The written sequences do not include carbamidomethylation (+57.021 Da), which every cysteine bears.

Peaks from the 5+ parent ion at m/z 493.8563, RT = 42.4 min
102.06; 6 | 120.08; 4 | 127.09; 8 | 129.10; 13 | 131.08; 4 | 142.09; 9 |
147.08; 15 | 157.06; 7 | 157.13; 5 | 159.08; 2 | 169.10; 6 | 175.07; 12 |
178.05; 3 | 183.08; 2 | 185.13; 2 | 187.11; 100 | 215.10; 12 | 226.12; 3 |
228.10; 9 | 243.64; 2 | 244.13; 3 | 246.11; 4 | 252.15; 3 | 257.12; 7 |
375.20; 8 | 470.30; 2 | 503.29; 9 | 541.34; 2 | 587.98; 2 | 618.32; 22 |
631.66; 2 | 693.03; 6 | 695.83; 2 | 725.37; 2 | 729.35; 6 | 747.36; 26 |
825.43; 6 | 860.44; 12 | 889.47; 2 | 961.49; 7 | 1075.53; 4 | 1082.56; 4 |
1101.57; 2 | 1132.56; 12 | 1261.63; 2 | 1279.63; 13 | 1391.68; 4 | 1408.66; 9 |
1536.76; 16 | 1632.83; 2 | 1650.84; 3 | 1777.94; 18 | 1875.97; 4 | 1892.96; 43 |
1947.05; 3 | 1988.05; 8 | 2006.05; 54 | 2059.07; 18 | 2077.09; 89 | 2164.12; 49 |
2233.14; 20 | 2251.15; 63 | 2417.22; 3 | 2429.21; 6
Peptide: DVSSALDKLKEFGNTLEDKARE, probability 99%
Molecular formula: C105H173N29O39 | Theoretical neutral mass: 2464.2445 Da | Precursor mass error: +0.2 ppm | Share of listed intensity explained: 89% | Bonds covered: 18 of 21 | Protein: Apolipoprotein C-I (APOC1, P02654) | Protein's organism: Homo sapiens | Neutral mass: 2464.245 Da
Peaks accounted for:
102.06: immonium E
120.08: immonium F
131.08: SA-CO internal
147.08: SS-CO internal
157.06: SS-H2O internal
157.13: AL-CO internal
159.08: SA internal
175.07: SS internal
185.13: AL internal
187.11: a2
215.10: b2
228.10: SSA-H2O internal
243.64: y4-NH3²⁺
244.13: DK internal
246.11: SSA internal
252.15: y4²⁺
375.20: y3
470.30: LDKL internal
503.29: y4
618.32: y5
631.66: y16³⁺
693.03: y18³⁺
695.83: y12-H2O²⁺
729.35: y6-H2O
747.36: y6
825.43: y14²⁺
860.44: y7
889.47: y15²⁺
961.49: y8
1075.53: y9
1082.56: y19²⁺
1132.56: y10
1279.63: y11
1408.66: y12
1536.76: y13
1777.94: y15
1892.96: y16
1988.05: y17-H2O
2006.05: y17
2059.07: y18-H2O
2077.09: y18
2164.12: y19
2233.14: y20-H2O
2251.15: y20

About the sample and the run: The biological source of the sample is Homo sapiens. Sample details: material: serum. No protease step here; the peptides were measured undigested. The instrument in this experiment was Q Exactive.